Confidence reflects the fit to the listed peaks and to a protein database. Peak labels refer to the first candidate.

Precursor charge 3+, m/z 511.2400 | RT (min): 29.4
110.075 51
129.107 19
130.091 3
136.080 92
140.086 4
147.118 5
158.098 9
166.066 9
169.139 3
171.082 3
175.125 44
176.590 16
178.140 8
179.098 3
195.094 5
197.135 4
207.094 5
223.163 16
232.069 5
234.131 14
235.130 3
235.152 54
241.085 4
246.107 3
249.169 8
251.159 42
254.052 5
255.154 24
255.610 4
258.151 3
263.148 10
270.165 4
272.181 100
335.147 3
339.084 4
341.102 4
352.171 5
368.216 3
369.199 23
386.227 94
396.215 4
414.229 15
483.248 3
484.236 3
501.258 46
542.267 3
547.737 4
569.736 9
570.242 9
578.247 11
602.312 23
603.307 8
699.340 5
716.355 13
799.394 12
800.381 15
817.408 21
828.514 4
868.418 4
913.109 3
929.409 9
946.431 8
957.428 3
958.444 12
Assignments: no assignments
Peptide: (ac)-VYLHC(cam)TNTDNPR
Assignment confidence: 60%
Could also be: something else (40%)

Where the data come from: Source organism: Homo sapiens. Enzymatic digestion was performed using trypsin. Fragmentation: HCD.